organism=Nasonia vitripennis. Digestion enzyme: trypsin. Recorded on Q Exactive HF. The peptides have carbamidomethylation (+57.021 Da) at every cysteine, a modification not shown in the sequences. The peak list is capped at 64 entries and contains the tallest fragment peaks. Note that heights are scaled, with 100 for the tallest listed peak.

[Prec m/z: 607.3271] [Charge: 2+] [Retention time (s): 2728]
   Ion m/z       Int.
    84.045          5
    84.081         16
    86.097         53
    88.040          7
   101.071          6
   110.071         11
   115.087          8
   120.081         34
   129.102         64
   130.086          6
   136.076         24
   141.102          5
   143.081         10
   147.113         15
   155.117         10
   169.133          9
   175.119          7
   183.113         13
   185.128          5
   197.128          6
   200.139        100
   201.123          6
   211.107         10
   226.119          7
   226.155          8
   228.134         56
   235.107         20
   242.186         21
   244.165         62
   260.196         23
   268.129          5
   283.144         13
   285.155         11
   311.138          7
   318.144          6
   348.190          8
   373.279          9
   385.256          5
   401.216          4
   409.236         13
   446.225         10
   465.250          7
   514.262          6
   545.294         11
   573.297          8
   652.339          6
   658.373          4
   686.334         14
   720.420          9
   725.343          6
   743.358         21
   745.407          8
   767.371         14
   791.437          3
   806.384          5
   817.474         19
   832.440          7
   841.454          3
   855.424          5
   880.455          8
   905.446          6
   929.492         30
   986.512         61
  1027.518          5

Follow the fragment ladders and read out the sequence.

From precursor m/z 607.3271 and charge 2+, the neutral mass comes to 1212.640 Da.

y series (read from the C-terminus; start 19.018, water plus a proton):
y1 147.113: +128.095 = K
y2 244.165: +97.052 = P
y4 446.225: +202.060 = possibly A + M, or D + S (order not shown)
y5 545.294: +99.069 = V
y6 658.373: +113.079 = L/I
y7 745.407: +87.034 = S
y8 832.440: +87.033 = S
y9 929.492: +97.052 = P
y10 986.512: +57.020 = G
Interval from the last y ion to the full peptide (MH+): 227.13 = possibly A + R, or L/I + N, or Q + V (order not shown)

b series | from N-terminus | start H+ (1.007):
b2 228.134: +227.127 = possibly A + R, or L/I + N, or Q + V (order not shown)
b3 285.155: +57.021 = G

Partial sequence: [227.127 Da]GPSSLV[202.060 Da]PK. Any L could be I.

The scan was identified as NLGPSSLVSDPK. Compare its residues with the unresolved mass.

227.127: NL, 227.127 by calculation
202.060: SD, 202.059 by calculation
Calculated mass 1212.635 Da; observed 1212.640 Da.

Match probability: 99%
Peak assignments: 200.139: a2, 129.102: y1-H2O, 244.165: y2, 986.512: y10, 228.134: b2, 86.097: imm L/I, 929.492: y9, 84.081: imm K-NH3, 147.113: y1, 183.113: internal SL-H2O, 285.155: b3, 545.294: y5, 211.107: b2-NH3, 446.225: y4, 226.155: y2-H2O, 745.407: y7, 88.040: imm D, 465.250: y9 2+, 832.440: y8, 130.086: y1-NH3, 201.123: internal SL, 268.129: b3-NH3, 658.373: y6